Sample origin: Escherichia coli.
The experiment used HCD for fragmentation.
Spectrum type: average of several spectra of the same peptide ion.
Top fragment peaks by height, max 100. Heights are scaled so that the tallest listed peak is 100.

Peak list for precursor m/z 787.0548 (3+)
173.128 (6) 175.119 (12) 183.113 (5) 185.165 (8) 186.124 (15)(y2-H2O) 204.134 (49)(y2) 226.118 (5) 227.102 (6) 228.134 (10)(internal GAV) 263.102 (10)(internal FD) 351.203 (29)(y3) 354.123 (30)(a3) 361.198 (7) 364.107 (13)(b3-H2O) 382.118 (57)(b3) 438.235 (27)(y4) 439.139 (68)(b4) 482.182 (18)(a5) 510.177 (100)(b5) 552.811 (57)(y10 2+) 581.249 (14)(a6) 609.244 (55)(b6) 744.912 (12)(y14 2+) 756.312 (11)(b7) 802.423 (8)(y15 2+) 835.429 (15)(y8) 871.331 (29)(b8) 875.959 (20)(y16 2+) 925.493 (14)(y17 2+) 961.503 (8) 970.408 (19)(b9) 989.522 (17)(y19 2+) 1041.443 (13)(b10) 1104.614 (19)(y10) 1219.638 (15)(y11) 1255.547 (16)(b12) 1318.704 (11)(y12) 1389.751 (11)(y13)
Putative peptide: C(pyrocam)THGAVFDVAVDIRPNSVSFGK (prob. 99%)
Modifications: cyclised carbamidomethylation on C1
Calculated mass: 2358.1427 Da
Bonds covered: 14 of 21
Organism: Escherichia coli
Residues whose order the peaks leave open: C1-H3, I13-R14, P15-V18, G21-K22